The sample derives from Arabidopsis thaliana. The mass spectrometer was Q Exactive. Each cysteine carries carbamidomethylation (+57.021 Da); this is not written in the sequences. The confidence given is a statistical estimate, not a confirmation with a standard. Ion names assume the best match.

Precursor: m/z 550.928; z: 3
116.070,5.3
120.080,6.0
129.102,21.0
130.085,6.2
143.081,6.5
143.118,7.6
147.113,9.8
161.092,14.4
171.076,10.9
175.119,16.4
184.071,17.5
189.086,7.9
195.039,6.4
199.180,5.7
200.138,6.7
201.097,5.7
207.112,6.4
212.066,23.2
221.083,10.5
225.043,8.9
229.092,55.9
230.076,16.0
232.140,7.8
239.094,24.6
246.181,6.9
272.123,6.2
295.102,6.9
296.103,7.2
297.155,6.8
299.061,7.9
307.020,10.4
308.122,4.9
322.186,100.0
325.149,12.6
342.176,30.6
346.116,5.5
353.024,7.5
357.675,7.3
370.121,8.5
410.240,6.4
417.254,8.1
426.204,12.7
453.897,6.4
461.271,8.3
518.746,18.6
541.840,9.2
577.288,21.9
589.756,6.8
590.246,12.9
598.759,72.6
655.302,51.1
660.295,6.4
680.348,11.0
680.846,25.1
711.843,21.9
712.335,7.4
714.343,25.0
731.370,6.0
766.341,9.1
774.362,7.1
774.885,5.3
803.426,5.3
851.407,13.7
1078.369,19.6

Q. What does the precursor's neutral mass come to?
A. Neutral mass = 3 × (m/z − 1.00728) = 1649.762 Da.

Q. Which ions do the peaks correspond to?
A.
- 175.12: y1
- 232.14: y2
- 417.25: y4
- 577.29: y5
- 714.34: y6
- 357.68: y6^2+
- 851.41: y7
- 426.20: y7^2+
- 518.75: y9^2+
- 598.76: y10^2+
- 655.30: y11^2+
- 711.84: y12^2+
- 229.09: b2
- 342.18: b3
- 590.25: y10-NH3^2+
- 212.07: b2-NH3
- 325.15: b3-NH3
- 201.10: a2
- 346.12: int. CGQ
- 712.34: y12^2+ isotope

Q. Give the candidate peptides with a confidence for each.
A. NNLICGQHHCGKGR (99%)

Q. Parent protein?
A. Large ribosomal subunit protein uL2cz/uL2cy (rpl2-A, P56791), residues 28 to 41.

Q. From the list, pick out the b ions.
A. b2 and b3.

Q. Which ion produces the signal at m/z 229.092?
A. m/z: 229.092 | Ion: b2 | Description: the first 2 residues (NN), charge 1+

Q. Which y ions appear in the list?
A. y1, y2, y4, y5, y6, y7, y9, y10, y11 and y12.